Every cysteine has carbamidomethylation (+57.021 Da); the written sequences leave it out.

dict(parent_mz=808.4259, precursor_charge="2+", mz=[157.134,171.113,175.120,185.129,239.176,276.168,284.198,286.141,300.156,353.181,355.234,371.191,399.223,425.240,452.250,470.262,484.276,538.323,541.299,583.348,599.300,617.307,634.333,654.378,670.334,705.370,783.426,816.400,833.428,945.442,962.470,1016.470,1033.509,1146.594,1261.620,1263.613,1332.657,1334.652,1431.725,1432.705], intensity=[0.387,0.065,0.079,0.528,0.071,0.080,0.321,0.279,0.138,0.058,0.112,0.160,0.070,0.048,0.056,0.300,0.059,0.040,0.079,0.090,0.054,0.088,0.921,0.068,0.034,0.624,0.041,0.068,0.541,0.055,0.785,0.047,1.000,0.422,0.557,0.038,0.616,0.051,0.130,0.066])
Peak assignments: [(175.12, "y1+"), (276.17, "y2+"), (634.33, "y5+"), (705.37, "y6+"), (833.43, "y7+"), (962.47, "y8+"), (1033.51, "y9+"), (1146.59, "y10+"), (1261.62, "y11+"), (1332.66, "y12+"), (1431.73, "y13+"), (185.13, "b2+"), (284.20, "b3+"), (355.23, "b4+"), (470.26, "b5+"), (583.35, "b6+"), (654.38, "b7+"), (783.43, "b8+"), (617.31, "y5-NH3+"), (816.40, "y7-NH3+"), (945.44, "y8-NH3+"), (452.25, "b5-H2O+"), (157.13, "a2+"), (171.11, "internal VA"), (286.14, "internal VAD"), (300.16, "internal ADL"), (371.19, "internal ADLA"), (399.22, "internal IVAD")]
Top candidate: AIVADLAEQAPNFTR (99%)
Modified residues: none | Error: +0.4 ppm | Intensity explained: 93% | Cleavages seen: 11 of 14 | From protein: Glutathione S-transferase domain-containing protein (BJF96_g9365, A0AA44WDA9) | Precursor neutral mass: 1614.837 Da | Stretches of unproven order: A1-I2, P11-F13

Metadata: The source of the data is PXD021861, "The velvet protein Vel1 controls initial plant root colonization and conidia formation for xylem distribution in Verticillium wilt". Taxonomy: Verticillium dahliae JR2. Recorded for this sample: strain: JR2; material: mycelium; medium: potato dextrose medium; time: 72 h growth; extract: GFP-Trap affinity pull-down. Proteins were digested with trypsin. MS used: Q Exactive HF. Charge deconvolution was applied to those fragments whose charge was readable.